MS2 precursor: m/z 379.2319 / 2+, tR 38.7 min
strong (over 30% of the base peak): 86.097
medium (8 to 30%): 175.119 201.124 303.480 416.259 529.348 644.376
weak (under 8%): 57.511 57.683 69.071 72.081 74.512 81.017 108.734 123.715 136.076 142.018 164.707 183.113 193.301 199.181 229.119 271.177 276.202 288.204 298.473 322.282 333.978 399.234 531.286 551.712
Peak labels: 175.119: y1 +R, 288.204: y2 +I, 416.259: y4 +AG, 529.348: y5 +I, 644.376: y6 +D, 229.119: b2 +LD, 271.177: y2-NH3, 399.234: y4-NH3, 201.124: a2, 86.097: imm. L/I
Interpretation: LDIAGIR (prob. 0.90)
Mods: none
Molecular formula: C33H60N10O10
Error: -0.2 ppm
Intensity explained: 69%
Cleavages seen: 5 of 6
Source protein: Short stop, isoform H (shot, A1Z9J3)
Position in protein: 1496-1502
Species: Drosophila melanogaster

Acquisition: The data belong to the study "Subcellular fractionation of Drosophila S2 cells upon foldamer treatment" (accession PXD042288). In terms of species, the sample is from Drosophila melanogaster. The study examines how synthetic foldamers that mimic double-stranded DNA affect the chromatin-bound proteome, with a focus on interference with the origin recognition complex. Drosophila cells were grown with 10 µM foldamer or without foldamer for 48 h, then separated into subcellular fractions for proteomic comparison. For digestion, trypsin was used. Instrument: Q Exactive HF; fragmentation: HCD.